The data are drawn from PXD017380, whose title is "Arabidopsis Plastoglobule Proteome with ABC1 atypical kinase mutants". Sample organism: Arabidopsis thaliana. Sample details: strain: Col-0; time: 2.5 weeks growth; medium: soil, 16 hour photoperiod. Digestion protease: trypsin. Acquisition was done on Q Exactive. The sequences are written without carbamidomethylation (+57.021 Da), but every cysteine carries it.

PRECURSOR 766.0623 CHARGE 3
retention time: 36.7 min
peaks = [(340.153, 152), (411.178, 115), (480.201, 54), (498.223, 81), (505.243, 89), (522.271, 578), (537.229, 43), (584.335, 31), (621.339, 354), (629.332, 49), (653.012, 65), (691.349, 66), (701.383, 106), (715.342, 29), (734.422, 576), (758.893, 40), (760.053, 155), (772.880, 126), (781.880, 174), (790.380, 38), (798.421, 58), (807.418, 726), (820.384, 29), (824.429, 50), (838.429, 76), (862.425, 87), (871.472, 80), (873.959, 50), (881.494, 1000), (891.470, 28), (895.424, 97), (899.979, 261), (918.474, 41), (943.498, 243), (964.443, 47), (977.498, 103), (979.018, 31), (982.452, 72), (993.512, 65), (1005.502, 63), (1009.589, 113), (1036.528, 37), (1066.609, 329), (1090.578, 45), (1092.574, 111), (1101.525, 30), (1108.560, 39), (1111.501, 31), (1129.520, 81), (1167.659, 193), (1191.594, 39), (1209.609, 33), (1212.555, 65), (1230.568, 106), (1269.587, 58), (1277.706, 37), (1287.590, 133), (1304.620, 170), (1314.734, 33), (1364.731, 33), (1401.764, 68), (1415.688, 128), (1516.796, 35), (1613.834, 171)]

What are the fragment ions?
y4 (522.271), y5 +V (621.339), y6 +L (734.422), y7 +F (881.494), y8 +K (1009.589), y9 +G (1066.609), y10 +T (1167.659), y10²⁺ (584.335), y11 +F (1314.734), y12 +S (1401.764), y12²⁺ (701.383), y13 +D (1516.796), y13²⁺ (758.893), y14 +P (1613.834), y14²⁺ (807.418), y15²⁺ +K (871.472), y16²⁺ +G (899.979), y17²⁺ +S (943.498), y18²⁺ +A (979.018), y18³⁺ (653.012), y19²⁺ +D (1036.528), b3 +[Gln->pyro-Glu]-QLD (340.153), b5 +AS (498.223), b9 (895.424), b10 +S (982.452), b11 +F (1129.520), b12 +T (1230.568), b13 +G (1287.590), b14 +K (1415.688), b15²⁺ +F (781.880), b16²⁺ +L (838.429), y4-NH3 (505.243), y14-H2O²⁺ (798.421), y16-NH3²⁺ (891.470), b6-H2O (537.229), b10-H2O (964.443), b11-H2O (1111.501), b12-H2O (1212.555), b13-H2O (1269.587), b15-H2O²⁺ (772.880), a11 (1101.525), parent-H2O³⁺ (760.053)

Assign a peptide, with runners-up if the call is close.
{"[Gln->pyro-Glu]-QLDASGKPDSFTGKFLVPSYR": "99%"}